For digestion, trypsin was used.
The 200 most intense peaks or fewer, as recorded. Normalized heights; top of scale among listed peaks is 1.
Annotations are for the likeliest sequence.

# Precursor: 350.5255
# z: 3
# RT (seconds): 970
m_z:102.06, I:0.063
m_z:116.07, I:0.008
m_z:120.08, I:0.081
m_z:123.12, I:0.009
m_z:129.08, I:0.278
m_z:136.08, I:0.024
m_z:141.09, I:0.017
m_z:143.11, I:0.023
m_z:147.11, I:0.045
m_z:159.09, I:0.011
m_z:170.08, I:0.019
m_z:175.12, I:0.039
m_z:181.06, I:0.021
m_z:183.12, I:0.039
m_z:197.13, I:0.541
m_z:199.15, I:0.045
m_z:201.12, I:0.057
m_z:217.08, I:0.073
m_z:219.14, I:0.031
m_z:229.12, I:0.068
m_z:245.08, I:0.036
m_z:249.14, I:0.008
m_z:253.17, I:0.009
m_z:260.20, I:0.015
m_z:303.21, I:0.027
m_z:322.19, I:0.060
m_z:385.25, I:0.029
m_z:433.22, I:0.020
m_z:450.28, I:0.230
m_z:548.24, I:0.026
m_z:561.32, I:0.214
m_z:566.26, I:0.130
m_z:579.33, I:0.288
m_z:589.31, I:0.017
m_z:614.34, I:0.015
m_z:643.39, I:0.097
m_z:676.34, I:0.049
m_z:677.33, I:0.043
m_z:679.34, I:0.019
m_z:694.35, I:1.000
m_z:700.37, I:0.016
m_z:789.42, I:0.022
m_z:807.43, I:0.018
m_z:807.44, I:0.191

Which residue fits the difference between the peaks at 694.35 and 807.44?
gap=113.09; residue=leucine or isoleucine (L/I); residue mass=113.08

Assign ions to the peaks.
147.11 y1 +K | 303.21 y2 +R | 450.28 y3 +F | 579.33 y4 +E | 694.35 y5 +D | 807.44 y6 +I | 561.32 y4-H2O | 676.34 y5-H2O | 677.33 y5-NH3 | 789.42 y6-H2O | 201.12 internal ID-CO | 229.12 internal ID | 245.08 internal DE | 433.22 internal EFR | 548.24 internal DEFR | 120.08 immonium F

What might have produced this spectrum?
1. EIIDEFRK: almost certain, 99%

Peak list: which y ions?
y1, y2, y3, y4, y5 and y6.

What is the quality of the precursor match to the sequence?
With a calculated m/z of 350.5257, the error comes to -0.6 ppm.